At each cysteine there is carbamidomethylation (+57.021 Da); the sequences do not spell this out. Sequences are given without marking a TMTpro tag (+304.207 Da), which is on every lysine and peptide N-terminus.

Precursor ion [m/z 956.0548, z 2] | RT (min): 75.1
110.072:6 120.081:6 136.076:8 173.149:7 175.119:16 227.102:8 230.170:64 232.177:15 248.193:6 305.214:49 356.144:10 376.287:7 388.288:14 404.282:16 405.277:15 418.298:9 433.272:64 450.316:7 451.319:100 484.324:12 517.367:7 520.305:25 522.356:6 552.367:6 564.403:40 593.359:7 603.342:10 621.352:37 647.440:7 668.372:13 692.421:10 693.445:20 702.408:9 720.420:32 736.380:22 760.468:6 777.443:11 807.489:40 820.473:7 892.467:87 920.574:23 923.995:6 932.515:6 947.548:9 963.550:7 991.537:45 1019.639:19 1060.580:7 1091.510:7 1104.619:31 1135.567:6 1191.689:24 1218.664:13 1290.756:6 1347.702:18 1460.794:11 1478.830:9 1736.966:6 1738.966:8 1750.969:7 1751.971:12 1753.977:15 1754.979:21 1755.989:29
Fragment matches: 451.319 = y1+ +K, 564.403 = y2+ +L, 693.445 = y3+ +E, 807.489 = y4+ +N, 920.574 = y5+ +I, 1019.639 = y6+ +V, 1191.689 = y8+ +GD, 1290.756 = y9+ +V, 1478.830 = y11+ +ST, 433.272 = b1+ +Q, 520.305 = b2+ +S, 621.352 = b3+ +T, 720.420 = b4+ +V, 777.443 = b5+ +G, 892.467 = b6+ +D, 991.537 = b7+ +V, 1104.619 = b8+ +I, 1218.664 = b9+ +N, 1347.702 = b10+ +E, 1460.794 = b11+ +L, 603.342 = b3-H2O+, 702.408 = b4-H2O+, 405.277 = a1+, 593.359 = a3+, 692.421 = a4+, 947.548 = parent-NH3++, 305.214 = whole tag
ID: QSTVGDVINELK (prob. 99%)
Formula: C71[13C]14H145N17[15N]4O27 | Precursor error: -1.0 ppm | Intensity explained: 64% | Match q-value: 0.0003

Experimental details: Species sampled: Arabidopsis thaliana. Sample details: material: seedlings; medium: MS solid medium. The proteins underwent trypsin digestion. Instrument used: Q Exactive HF. Fragmentation used: HCD.